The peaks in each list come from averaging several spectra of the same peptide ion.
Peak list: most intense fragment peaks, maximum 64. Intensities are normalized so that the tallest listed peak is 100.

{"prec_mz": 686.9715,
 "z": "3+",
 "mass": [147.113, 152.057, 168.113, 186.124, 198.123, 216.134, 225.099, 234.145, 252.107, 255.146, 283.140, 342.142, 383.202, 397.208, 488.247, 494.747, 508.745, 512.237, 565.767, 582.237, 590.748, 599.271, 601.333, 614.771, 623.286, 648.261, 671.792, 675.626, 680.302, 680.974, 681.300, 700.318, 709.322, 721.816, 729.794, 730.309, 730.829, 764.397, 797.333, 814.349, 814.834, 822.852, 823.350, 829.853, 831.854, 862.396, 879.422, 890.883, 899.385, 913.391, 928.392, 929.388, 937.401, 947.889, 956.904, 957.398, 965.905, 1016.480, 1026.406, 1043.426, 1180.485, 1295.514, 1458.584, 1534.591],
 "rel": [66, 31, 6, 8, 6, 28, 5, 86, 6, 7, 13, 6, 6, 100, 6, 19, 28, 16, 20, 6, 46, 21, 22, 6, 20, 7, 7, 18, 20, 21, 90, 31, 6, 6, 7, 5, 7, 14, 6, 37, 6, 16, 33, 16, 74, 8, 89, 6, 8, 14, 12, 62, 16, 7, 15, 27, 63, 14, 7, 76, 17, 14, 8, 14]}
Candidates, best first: {"KGNTSLYDHNN[Deamidated]NTSDYSK": "95%"}
Mods: deamidation on N11; Molecular formula: C85H127N25O35; Cleavages seen: 16 of 17; Source protein: Protease 7 (ompT, P09169); Taxon: Escherichia coli; Order not fixed by the main ion series: N3-T4
Matched peaks:
* 147.113 = y1
* 168.113 = b2-H2O
* 186.124 = b2
* 216.134 = y2-H2O
* 234.145 = y2
* 252.107 = internal HN
* 283.140 = b3-NH3
* 383.202 = b4-H2O
* 397.208 = y3
* 488.247 = b5
* 508.745 = b9++
* 512.237 = y4
* 565.767 = b10++
* 582.237 = y5-NH3
* 590.748 = y10++
* 599.271 = y5
* 601.333 = b6
* 614.771 = b11-NH3++
* 623.286 = b11++
* 648.261 = y11++
* 671.792 = b12-NH3++
* 680.302 = b12++
* 680.974 = precursor-H2O+++
* 681.300 = precursor-NH3+++
* 700.318 = y6
* 721.816 = b13-H2O++
* 729.794 = y12++
* 730.829 = b13++
* 764.397 = b7
* 797.333 = y7-NH3
* 814.349 = y7
* 822.852 = b15-H2O++
* 823.350 = b15-NH3++
* 829.853 = y14++
* 831.854 = b15++
* 862.396 = b8-NH3
* 879.422 = b8
* 913.391 = b16++
* 928.392 = y16-H2O++
* 929.388 = y8
* 937.401 = y16++
* 947.889 = b17-H2O++
* 956.904 = b17++
* 957.398 = y17-NH3++
* 965.905 = y17++
* 1016.480 = b9
* 1026.406 = y9-NH3
* 1043.426 = y9
* 1180.485 = y10
* 1295.514 = y11
* 1458.584 = y12

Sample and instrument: Organism: Escherichia coli. Fragmentation = HCD.